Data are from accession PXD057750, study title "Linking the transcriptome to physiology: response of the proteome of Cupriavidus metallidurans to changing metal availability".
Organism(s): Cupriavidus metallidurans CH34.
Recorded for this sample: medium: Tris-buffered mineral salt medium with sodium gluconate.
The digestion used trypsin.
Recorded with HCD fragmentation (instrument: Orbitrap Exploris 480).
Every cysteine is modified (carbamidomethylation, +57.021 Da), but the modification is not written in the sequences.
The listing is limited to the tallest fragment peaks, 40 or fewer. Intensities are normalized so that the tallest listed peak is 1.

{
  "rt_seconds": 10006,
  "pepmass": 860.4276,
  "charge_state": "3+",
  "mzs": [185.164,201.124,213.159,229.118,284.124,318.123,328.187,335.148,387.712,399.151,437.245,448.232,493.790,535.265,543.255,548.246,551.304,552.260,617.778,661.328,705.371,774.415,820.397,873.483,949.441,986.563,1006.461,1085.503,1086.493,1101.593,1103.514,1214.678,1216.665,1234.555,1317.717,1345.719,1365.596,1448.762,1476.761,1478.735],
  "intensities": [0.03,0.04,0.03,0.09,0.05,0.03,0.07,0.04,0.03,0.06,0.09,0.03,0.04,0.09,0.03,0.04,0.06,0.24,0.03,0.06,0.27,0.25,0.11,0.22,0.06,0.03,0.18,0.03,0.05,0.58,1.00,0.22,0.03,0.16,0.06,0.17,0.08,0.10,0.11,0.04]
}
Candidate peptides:
  ERFDLLVLDLMMPGEDGLSICR | firm, 98%
PTMs: only the fixed ones | Chemical formula: C111H183N29O35S3 | Mass error: +0.6 ppm | Explained intensity: 99% | Cleavages seen: 16 of 21 | Protein match: Two-component transcriptional regulator, winged helix family (ompR, Q1LM00) | Observed mass: 2578.261 Da | Order taken from the database: E1-D4, G17-L18, C21-R22
Annotation: 335.148 is y2 +CR, 448.232 is y3 +I, 535.265 is y4 +S, 705.371 is y6 +GL, 820.397 is y7 +D, 949.441 is y8 +E, 1006.461 is y9 +G, 1103.514 is y10 +P, 552.260 is y10++, 1234.555 is y11 +M, 617.778 is y11++, 1365.596 is y12 +M, 548.246 is b4, 661.328 is b5 +L, 774.415 is b6 +L, 387.712 is b6++, 873.483 is b7 +V, 437.245 is b7++, 986.563 is b8 +L, 493.790 is b8++, 1101.593 is b9 +D, 551.304 is b9++, 1214.678 is b10 +L, 1345.719 is b11 +M, 1476.761 is b12 +M, 318.123 is y2-NH3, 1085.503 is y10-H2O, 1086.493 is y10-NH3, 543.255 is y10-H2O++, 1317.717 is a11, 1448.762 is a12, 185.164 is internal LV-CO, 201.124 is internal LS, 213.159 is internal LV, 229.118 is internal DL, 284.124 is internal PGE, 328.187 is internal VLD, 399.151 is internal PGED